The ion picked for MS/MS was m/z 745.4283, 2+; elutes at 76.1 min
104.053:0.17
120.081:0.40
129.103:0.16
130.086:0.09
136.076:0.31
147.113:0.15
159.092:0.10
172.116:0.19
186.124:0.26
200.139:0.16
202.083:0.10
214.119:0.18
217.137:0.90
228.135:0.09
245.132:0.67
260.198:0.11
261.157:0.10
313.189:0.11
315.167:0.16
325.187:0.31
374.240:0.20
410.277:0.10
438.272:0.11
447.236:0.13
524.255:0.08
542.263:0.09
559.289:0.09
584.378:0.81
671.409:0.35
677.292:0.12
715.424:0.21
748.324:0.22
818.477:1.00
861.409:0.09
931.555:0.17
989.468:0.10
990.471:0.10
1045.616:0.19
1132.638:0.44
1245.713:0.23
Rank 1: MLLSNIFSPLNIK (confident)
Modified residues: none
Elemental formula: C69H116N16O18S
Mass error: +3.1 ppm
Explained intensity: 73%
Bonds covered: 9 of 12
From protein: PTS sugar transporter subunit IIA (fruA, A0A0B7GQS5)
Identified fragments:
* 104.05 = Imm-M
* 120.08 = Imm-F
* 129.10 = y1-18
* 130.09 = y1-17
* 147.11 = y1
* 200.14 = int. NI-28
* 202.08 = int. SN
* 217.14 = a2
* 228.14 = int. NI
* 245.13 = b2
* 260.20 = y2
* 315.17 = int. LSN
* 325.19 = int. PLN
* 374.24 = y3
* 438.27 = int. PLNI
* 542.26 = b5-17
* 559.29 = b5
* 584.38 = y5
* 671.41 = y6
* 818.48 = y7
* 931.56 = y8
* 1132.64 = y10
* 1245.71 = y11

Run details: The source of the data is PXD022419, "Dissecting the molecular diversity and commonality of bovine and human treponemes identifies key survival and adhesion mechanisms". Conditions of this sample: organism: Treponema phagedenis; material: cell pellet. Cleaved with trypsin. Instrument used: Q Exactive.